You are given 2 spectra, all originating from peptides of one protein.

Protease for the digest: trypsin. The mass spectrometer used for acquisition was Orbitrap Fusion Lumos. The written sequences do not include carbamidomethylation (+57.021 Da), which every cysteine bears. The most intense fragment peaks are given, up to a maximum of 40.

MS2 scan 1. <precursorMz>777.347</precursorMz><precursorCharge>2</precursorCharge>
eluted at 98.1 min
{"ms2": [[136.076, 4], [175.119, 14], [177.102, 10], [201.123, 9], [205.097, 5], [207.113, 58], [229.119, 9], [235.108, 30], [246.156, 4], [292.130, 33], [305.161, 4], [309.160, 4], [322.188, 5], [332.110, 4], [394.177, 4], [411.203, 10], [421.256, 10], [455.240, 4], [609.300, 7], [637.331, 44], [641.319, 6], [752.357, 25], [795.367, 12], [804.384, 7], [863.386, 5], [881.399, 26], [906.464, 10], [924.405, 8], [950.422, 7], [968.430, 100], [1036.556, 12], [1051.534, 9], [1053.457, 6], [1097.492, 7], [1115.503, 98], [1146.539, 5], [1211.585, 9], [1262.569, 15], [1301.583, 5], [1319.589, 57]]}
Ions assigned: y1 +R (175.12), y2 +F (322.19), y3 +V (421.26), y5 +SE (637.33), y6 +D (752.36), y7 +E (881.40), y8 +S (968.43), y9 +F (1115.50), y10 +F (1262.57), y11 +G (1319.59), b2 +SF (235.11), b3 +G (292.13), y2-NH3 (305.16), y7-H2O (863.39), y8-H2O (950.42), y9-H2O (1097.49), y11-H2O (1301.58), a2 (207.11), int FG-CO (177.10), int EV-CO (201.12), int FG (205.10), int EV (229.12), int SED (332.11)
Best match: SFGFFSEDSEVFR
Assignment confidence: 99%
Lower-ranked matches: n/a
Probable co-eluting peptide: AFVHWYVGEGMEEGEFSEAR, charge 3, m/z 777.34; its peaks: y2 (246.16), b4 (455.24), y5 (609.30), b5 (641.32), y7 (795.37), b6 (804.38), y8 (924.41), b10 (1146.54)

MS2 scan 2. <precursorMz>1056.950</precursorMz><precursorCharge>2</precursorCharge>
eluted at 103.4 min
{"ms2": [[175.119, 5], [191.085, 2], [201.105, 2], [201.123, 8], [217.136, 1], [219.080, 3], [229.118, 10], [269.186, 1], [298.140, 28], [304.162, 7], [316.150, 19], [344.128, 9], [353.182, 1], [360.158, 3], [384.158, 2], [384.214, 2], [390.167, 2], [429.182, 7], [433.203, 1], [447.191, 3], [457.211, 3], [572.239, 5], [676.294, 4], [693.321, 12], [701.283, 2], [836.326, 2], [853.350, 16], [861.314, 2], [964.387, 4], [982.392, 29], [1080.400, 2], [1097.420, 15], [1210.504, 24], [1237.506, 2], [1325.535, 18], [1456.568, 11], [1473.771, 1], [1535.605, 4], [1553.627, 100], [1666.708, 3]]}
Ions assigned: y1 +R (175.12), y2 +E (304.16), y3 +E (433.20), y5 +PY (693.32), y6 +C (853.35), y7 +E (982.39), y8 +D (1097.42), y9 +L (1210.50), y10 +D (1325.54), y11 +M (1456.57), y12 +P (1553.63), y13 +L (1666.71), b2 +DL (229.12), b3 +S (316.15), b4 +M (447.19), y5-NH3 (676.29), y6-NH3 (836.33), y7-H2O (964.39), y8-NH3 (1080.40), y12-H2O (1535.61), b3-H2O (298.14), b4-H2O (429.18), a2 (201.12), int SM-CO (191.09), int SM (219.08), int PMD (344.13), int MDL (360.16), int PYE (390.17), int LPMD (457.21), int PMDLD (572.24), int PMDLDE (701.28)
Best match: DLSMLPMDLDECPYEER
Assignment confidence: 99%
Lower-ranked matches: n/a

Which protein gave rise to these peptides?
Uncharacterized protein (g.34836, A0A1B6EXP5, Cuerna arida).

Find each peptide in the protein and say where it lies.
SFGFFSEDSEVFR (5-17), DLSMLPMDLDECPYEER (76-92).

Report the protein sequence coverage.
They cover 14% of the protein, 30 of its 214 residues.